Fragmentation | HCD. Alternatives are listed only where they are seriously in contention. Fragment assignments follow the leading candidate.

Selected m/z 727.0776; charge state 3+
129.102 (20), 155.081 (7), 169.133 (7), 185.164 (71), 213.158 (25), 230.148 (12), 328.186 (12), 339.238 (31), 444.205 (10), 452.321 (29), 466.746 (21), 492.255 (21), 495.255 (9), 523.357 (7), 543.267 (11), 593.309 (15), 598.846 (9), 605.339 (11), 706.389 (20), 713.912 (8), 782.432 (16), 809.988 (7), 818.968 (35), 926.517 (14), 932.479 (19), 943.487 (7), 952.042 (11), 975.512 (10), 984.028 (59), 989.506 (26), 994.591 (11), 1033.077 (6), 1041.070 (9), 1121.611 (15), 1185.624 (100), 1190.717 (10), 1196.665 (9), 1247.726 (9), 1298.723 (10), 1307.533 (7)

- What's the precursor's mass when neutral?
  The calculation (m/z − 1.00728) × 3 returns 2178.211 Da.

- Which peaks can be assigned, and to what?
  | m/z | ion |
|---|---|
| 492.255 | y4+ |
| 605.339 | y5+ +L |
| 706.389 | y6+ +T |
| 932.479 | y8+ +PE |
| 466.746 | y8++ |
| 989.506 | y9+ +G |
| 495.255 | y9++ |
| 1185.624 | y11+ +PV |
| 593.309 | y11++ |
| 1298.723 | y12+ +I |
| 713.912 | y13++ +K |
| 818.968 | y15++ +PI |
| 926.517 | y18++ +SGA |
| 984.028 | y19++ +D |
| 213.158 | b2+ +VL |
| 328.186 | b3+ +D |
| 543.267 | b6+ +SGA |
| 994.591 | b10+ |
| 1190.717 | b12+ +PV |
| 1247.726 | b13+ +G |
| 975.512 | y19-NH3++ |
| 185.164 | a2+ |
| 155.081 | internal-GP |
| 339.238 | internal-PIK |
| 452.321 | internal-PIKI |

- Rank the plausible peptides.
  VLDSGAPIKIPVGPETLGRIM[Oxidation]
Assignment confidence: 99%

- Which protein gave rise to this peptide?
  ATP synthase F(1) complex subunit beta, mitochondrial (ATP5F1B, P06576), residues 125 to 145.